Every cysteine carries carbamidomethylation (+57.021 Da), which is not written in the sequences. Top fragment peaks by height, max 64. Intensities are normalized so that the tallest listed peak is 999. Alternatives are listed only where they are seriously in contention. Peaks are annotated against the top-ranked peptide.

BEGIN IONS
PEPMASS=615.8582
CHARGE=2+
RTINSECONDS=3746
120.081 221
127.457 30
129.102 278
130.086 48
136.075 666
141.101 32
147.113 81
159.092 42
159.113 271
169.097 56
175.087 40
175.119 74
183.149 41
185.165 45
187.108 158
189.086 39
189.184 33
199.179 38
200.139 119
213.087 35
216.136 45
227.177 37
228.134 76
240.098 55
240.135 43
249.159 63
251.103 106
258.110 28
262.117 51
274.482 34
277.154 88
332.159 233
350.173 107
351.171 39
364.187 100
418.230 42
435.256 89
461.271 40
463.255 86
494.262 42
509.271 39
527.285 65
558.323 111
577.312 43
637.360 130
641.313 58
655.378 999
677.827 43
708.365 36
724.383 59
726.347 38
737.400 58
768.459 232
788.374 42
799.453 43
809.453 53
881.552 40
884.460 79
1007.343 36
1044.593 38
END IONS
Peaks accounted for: 147.113 (y1 +K), 461.271 (y5), 558.323 (y6 +P), 655.378 (y7 +P), 768.459 (y8 +L), 881.552 (y9 +L), 187.108 (b2 +VS), 350.173 (b3 +Y), 463.255 (b4 +L), 129.102 (y1-18), 130.086 (y1-17), 637.360 (y7-18), 169.097 (b2-18), 332.159 (b3-18), 809.453 (b8-18), 159.113 (a2), 199.179 (internal LL-28), 227.177 (internal LL), 249.159 (internal YL-28), 251.103 (internal SY), 277.154 (internal YL), 364.187 (internal SYL), 509.271 (internal PPGSAV), 136.075 (imm Y)
Peptide: VSYLLPPGSAVK - near certain
Mods: none
Chemical formula: C58H95N13O16
Theoretical neutral mass: 1229.7020 Da
Precursor error: -0.1 ppm
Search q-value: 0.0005
Order not shown by the fragments: V1-S2, G8-V11

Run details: Cleaved with trypsin. Mass spectrometer: Q Exactive HF.